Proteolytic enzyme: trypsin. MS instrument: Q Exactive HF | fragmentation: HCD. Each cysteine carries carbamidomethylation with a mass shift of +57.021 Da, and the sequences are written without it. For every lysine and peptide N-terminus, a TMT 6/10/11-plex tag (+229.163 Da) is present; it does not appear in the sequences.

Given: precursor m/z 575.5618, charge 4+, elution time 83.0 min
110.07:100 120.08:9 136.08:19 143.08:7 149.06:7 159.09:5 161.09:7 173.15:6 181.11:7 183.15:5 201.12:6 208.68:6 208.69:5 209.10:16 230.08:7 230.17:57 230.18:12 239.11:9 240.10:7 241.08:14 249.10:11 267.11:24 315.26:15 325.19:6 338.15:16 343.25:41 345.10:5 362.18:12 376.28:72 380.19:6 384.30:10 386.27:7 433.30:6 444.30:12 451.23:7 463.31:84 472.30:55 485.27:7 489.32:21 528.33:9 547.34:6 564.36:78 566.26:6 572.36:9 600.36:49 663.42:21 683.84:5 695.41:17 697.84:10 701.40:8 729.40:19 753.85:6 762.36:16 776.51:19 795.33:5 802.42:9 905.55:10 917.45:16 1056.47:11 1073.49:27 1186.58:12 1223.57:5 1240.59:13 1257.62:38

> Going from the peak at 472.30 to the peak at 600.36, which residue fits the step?
A residue mass of 128.06, that of glutamine (Q), matches the observed gap of 128.06.

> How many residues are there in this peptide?
Peptide length = 16 residues.

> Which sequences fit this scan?
LEQENDDLAHELVTSK (0.99)

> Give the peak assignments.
{"110.07": "imm(H)", "181.11": "internal AH-CO", "201.12": "internal VT", "209.10": "internal AH", "230.08": "internal ND", "230.17": "intact tag", "239.11": "internal HE-CO", "249.10": "internal HE-H2O", "267.11": "internal HE", "315.26": "a1", "338.15": "internal AHE", "343.25": "b1", "345.10": "internal NDD", "362.18": "internal HEL-H2O", "376.28": "y1", "380.19": "internal HEL", "444.30": "a2", "451.23": "internal LAHE", "463.31": "y2", "472.30": "b2", "564.36": "y3", "572.36": "a3", "600.36": "b3", "663.42": "y4", "697.84": "b10^2", "701.40": "a4", "729.40": "b4", "753.85": "b11-NH3^2", "762.36": "b11^2", "776.51": "y5", "905.55": "y6", "1056.47": "b7-NH3", "1073.49": "b7", "1186.58": "b8", "1240.59": "b9-NH3", "1257.62": "b9"}